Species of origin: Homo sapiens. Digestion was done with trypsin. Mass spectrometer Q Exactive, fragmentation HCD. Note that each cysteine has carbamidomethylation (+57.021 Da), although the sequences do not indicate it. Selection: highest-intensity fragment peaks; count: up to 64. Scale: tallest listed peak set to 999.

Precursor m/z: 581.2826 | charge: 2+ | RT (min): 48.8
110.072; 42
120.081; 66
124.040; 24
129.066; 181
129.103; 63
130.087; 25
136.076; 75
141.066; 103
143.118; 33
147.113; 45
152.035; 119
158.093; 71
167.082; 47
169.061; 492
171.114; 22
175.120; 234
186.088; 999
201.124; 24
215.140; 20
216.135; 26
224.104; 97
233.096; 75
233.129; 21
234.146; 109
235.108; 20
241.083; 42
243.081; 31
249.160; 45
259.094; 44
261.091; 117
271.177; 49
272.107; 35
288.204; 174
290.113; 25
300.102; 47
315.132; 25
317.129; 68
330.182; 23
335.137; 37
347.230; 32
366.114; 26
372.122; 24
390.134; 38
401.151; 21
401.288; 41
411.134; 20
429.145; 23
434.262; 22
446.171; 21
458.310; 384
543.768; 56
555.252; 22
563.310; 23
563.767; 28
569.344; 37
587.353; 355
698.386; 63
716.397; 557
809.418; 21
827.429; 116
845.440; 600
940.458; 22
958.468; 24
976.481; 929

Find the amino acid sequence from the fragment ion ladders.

The precursor ion at m/z 581.2826 carries charge 2+, so its neutral mass is 1160.551 Da.

y ladder as read from the C-terminus, with water plus a proton (19.018) as the base:
y1 175.120: +156.102 = R
y2 288.204: +113.084 = L/I
y3 401.288: +113.084 = L/I
y4 458.310: +57.022 = G
y5 587.353: +129.043 = E
y6 716.397: +129.044 = E
y7 845.440: +129.043 = E
y8 976.481: +131.041 = M
Step from the final y ion to the whole peptide (MH+): 185.08 = a gap, perhaps A + N, or G + Q

The b ions, taken from the N-terminus, build up from a proton (1.007):
b2 186.088: +185.081 = a gap, perhaps A + N, or G + Q
b3 317.129: +131.041 = M
b4 446.171: +129.042 = E

From these steps alone: [185.081]MEEEGLLR. I and L are not distinguished.

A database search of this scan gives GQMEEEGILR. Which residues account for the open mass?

185.081 Da is GQ, whose residues add up to 185.080.
Its calculated mass is 1160.550 Da, and the precursor gives 1160.551.

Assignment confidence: almost certain
Fragment assignments:
| m/z | ion |
|---|---|
| 143.118 | int(GI-CO) |
| 158.093 | a2 |
| 169.061 | b2-NH3 |
| 171.114 | int(GI) |
| 175.120 | y1 |
| 186.088 | b2 |
| 233.096 | int(ME-CO) |
| 241.083 | int(EE-H2O) |
| 243.081 | int(ME-H2O) |
| 259.094 | int(EE) |
| 261.091 | int(ME) |
| 271.177 | y2-NH3 |
| 288.204 | y2 |
| 300.102 | b3-NH3 |
| 317.129 | b3 |
| 372.122 | int(MEE-H2O) |
| 390.134 | int(MEE) |
| 401.288 | y3 |
| 429.145 | b4-NH3 |
| 446.171 | b4 |
| 458.310 | y4 |
| 543.768 | y9-H2O++ |
| 569.344 | y5-H2O |
| 587.353 | y5 |
| 698.386 | y6-H2O |
| 716.397 | y6 |
| 827.429 | y7-H2O |
| 845.440 | y7 |
| 958.468 | y8-H2O |
| 976.481 | y8 |